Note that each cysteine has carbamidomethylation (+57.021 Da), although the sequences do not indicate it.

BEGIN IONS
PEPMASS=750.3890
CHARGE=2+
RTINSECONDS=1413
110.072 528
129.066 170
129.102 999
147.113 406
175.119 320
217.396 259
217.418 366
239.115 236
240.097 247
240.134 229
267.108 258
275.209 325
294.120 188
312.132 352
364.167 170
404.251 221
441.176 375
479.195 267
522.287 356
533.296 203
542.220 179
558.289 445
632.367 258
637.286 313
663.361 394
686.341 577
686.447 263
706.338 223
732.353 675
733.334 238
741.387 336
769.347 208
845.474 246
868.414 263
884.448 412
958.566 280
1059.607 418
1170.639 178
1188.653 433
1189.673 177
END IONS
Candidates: {"SSHETLNVVEEKK": "99%"}
Modified residues: none | Molecular formula: C63H106N18O24 | Precursor mass error: +0.5 ppm | Cleavages seen: 11 of 12 | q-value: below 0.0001 | Source protein: Band 4.1-like protein 2 (Epb41l2, O70318) | Location: 665-677 | Species: Mus musculus | Residues whose order the peaks leave open: none
Explained peaks: 147.11: y_1, 275.21: y_2, 404.25: y_3, 533.30: y_4, 632.37: y_5, 845.47: y_7, 958.57: y_8, 1059.61: y_9, 1188.65: y_10, 663.36: y_11^2+, 312.13: b_3, 441.18: b_4, 542.22: b_5, 769.35: b_7, 868.41: b_8, 129.10: y_1-H2O, 1170.64: y_10-H2O, 294.12: b_3-H2O, 637.29: b_6-H2O, 741.39: precursor-H2O^2+, 239.12: internal-HE-CO, 267.11: internal-HE, 110.07: H immonium

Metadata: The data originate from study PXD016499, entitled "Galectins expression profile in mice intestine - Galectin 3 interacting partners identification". Sample species: Mus musculus. Conditions of this sample: strain: C57BL/6; material: jejunum enterocytes. Proteins were digested with trypsin. Acquired with HCD fragmentation.